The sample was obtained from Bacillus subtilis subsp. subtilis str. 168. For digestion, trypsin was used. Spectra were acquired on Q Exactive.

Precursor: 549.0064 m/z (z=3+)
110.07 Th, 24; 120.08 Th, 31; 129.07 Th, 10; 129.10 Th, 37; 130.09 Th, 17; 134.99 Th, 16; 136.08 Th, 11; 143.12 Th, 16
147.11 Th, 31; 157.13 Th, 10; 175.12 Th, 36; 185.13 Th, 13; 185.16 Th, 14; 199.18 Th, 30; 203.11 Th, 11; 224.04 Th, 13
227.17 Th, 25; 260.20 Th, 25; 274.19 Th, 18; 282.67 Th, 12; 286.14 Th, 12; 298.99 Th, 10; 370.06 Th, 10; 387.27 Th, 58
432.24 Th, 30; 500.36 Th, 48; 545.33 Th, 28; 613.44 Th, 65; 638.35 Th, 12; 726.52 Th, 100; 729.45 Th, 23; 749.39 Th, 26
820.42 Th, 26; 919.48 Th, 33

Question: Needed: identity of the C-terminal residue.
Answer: The residue is arginine (R).

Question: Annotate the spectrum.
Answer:
mz,ion
726.52,y6
613.44,y5
387.27,y3
500.36,y4
175.12,y1
919.48,b8
199.18,internal-IL-CO
820.42,b7
749.39,b6
227.17,internal-IL
274.19,y2
136.08,immonium Y

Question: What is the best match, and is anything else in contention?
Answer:
  KYSIEQAVILLIVR (0.99)